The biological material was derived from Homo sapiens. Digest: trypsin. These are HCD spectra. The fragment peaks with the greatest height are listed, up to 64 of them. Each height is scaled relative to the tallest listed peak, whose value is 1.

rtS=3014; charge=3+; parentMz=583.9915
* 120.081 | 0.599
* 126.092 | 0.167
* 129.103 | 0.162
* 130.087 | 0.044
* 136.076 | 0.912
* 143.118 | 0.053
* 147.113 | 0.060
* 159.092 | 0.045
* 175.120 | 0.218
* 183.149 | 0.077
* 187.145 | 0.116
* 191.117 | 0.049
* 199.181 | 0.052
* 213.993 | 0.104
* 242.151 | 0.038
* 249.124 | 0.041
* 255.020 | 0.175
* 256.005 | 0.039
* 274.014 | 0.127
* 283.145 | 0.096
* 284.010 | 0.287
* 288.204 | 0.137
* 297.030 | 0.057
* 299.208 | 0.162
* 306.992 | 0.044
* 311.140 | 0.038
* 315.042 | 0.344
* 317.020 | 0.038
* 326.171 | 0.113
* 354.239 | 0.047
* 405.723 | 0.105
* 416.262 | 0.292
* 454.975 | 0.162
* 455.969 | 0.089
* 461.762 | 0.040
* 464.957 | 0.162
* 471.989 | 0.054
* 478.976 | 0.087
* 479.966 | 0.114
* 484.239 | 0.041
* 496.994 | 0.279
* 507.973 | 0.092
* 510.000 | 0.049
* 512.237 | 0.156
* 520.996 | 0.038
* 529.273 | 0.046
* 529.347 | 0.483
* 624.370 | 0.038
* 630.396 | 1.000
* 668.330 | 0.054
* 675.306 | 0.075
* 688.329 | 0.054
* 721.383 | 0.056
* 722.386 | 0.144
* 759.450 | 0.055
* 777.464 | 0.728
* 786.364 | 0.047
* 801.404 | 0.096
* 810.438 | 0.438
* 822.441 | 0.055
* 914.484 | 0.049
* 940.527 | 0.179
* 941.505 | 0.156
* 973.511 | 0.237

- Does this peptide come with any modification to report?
  Yes: acetylation on the N-terminus.

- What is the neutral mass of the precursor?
  The calculation (m/z − 1.00728) × 3 returns 1748.953 Da.

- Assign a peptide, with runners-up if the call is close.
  {"[Acetyl]-KKPLDGEYFTLQIR": "90%", "KK[Acetyl]PLDGEYFTLQIR": "10%"}
The fragments leave the site open.

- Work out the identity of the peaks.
  120.081 immonium F
136.076 immonium Y
143.118 a1
175.120 y1
242.151 int. LQ
249.124 int. FT
283.145 int. YF-CO
288.204 y2
299.208 b2
311.140 int. YF
326.171 int. PLD
405.723 b7^2
416.262 y3
461.762 y7-H2O^2
512.237 int. PLDGE
529.347 y4
624.370 b5
630.396 y5
759.450 y6-H2O
777.464 y6
810.438 b7
940.527 y7

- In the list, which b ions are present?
  b2, b5 and b7.